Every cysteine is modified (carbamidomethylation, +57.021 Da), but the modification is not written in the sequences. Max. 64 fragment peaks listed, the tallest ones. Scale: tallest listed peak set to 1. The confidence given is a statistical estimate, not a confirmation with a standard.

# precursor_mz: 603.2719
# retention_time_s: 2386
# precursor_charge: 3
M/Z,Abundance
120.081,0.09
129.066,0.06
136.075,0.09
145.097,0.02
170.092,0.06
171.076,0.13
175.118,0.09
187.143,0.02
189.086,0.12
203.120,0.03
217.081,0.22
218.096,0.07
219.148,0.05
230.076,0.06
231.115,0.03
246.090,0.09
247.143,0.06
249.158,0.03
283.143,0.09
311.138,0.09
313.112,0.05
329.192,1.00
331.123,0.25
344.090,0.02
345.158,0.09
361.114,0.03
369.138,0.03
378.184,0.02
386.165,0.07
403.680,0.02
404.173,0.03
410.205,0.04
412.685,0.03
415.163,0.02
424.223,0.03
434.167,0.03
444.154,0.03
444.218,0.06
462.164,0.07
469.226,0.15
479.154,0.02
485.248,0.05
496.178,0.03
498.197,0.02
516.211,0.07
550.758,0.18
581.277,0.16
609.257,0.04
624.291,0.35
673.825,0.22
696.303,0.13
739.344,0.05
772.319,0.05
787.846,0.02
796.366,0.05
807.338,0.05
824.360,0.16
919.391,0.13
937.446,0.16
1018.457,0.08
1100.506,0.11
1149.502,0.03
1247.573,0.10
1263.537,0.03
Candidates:
- TDNMVFYLQDHDPGR (99%)
Monoisotopic mass: 1806.7995 Da | Precursor error: -3.1 ppm | Explained intensity: 83% | Bonds covered: 12 of 14 | Organism: Homo sapiens | Residues whose order the peaks leave open: T1-D2, P13-G14
Identified fragments: 175.118 is y_1, 329.192 is y_3, 444.218 is y_4, 581.277 is y_5, 696.303 is y_6, 824.360 is y_7, 412.685 is y_7^2, 937.446 is y_8, 469.226 is y_8^2, 1100.506 is y_9, 550.758 is y_9^2, 1247.573 is y_10, 624.291 is y_10^2, 673.825 is y_11^2, 739.344 is y_12^2, 796.366 is y_13^2, 217.081 is b_2, 331.123 is b_3, 462.164 is b_4, 807.338 is y_7-NH3, 403.680 is y_7-H2O^2, 404.173 is y_7-NH3^2, 787.846 is y_13-NH3^2, 313.112 is b_3-H2O, 444.154 is b_4-H2O, 189.086 is a_2, 434.167 is a_4, 203.120 is int MV-CO, 218.096 is int NM-CO, 219.148 is int VF-CO, 230.076 is int DN, 231.115 is int MV, 246.090 is int NM, 247.143 is int VF, 283.143 is int FY-CO, 311.138 is int FY, 345.158 is int NMV, 361.114 is int DNM, 378.184 is int MVF, 410.205 is int VFY, 424.223 is int FYL, 496.178 is int QDHD, 120.081 is Imm-F, 136.075 is Imm-Y

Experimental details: Sampled organism(s): Homo sapiens. These are HCD spectra.